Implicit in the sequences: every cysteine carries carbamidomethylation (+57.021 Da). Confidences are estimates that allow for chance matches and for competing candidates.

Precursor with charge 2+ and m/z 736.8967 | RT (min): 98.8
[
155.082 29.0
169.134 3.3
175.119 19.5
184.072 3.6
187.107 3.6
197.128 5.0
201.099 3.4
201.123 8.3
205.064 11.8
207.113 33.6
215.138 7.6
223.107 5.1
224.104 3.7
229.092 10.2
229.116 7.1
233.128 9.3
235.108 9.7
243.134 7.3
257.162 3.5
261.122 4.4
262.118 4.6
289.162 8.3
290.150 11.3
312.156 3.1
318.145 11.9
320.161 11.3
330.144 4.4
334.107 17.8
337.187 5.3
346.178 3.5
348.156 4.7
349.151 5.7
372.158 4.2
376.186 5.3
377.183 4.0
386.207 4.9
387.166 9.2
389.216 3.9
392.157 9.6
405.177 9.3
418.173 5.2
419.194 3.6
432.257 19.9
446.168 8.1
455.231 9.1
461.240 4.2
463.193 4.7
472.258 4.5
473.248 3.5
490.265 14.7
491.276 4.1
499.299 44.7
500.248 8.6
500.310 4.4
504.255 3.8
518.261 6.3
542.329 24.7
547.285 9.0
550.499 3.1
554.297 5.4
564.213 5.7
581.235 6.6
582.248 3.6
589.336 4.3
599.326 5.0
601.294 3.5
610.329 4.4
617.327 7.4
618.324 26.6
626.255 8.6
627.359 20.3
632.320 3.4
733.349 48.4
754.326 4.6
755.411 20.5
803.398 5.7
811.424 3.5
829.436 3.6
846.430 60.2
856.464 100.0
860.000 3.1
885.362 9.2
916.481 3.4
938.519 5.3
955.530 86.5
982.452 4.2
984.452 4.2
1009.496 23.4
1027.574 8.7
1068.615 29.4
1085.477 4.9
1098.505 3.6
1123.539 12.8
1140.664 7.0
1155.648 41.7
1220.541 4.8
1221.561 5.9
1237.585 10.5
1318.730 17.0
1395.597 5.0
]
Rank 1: GPYSLVTQQPLGGR [99%]
Monoisotopic mass: 1471.7783 Da
Precursor error: +0.4 ppm
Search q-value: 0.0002
Protein match: DNA-directed RNA polymerase subunit beta (rpoB, O67762)
Residues whose order the peaks leave open: G1-P2, P10-L11
Fragment assignments: 155.082 is b2, 175.119 is y1, 201.123 is internal-SL, 233.128 is internal-PY-CO, 261.122 is internal-PY, 289.162 is y3, 290.150 is a3, 318.145 is b3, 330.144 is internal-PYS-H2O, 348.156 is internal-PYS, 377.183 is a4, 387.166 is b4-H2O, 405.177 is b4, 461.240 is internal-PYSL, 490.265 is a5, 499.299 is y5, 500.248 is b5-H2O, 518.261 is b5, 589.336 is a6, 610.329 is y6-NH3, 617.327 is b6, 627.359 is y6, 755.411 is y7, 846.430 is b8, 856.464 is y8, 955.530 is y9, 1068.615 is y10, 1155.648 is y11

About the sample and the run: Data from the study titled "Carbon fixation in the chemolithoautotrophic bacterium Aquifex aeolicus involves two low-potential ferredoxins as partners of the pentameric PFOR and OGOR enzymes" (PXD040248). Organism(s): Aquifex aeolicus. Shotgun proteomic profiling of the chemolithoautotrophic hyperthermophile Aquifex aeolicus grown on hydrogen, thiosulfate and CO2, to check which carbon fixation enzymes (reverse TCA cycle, putative Wood-Ljungdahl-like pathway) are produced. These two runs are duplicate total-protein extracts prepared with the S-Trap method; there is no experimental contrast. Sample details: strain: VF5; material: cells; medium: SME mineral medium with thiosulfate under H2/CO2; time: late exponential phase; extract: total protein extract (5% SDS), S-Trap digestion. The enzyme used for digestion was trypsin. Tandem mass spectra were obtained on Q Exactive by means of HCD fragmentation.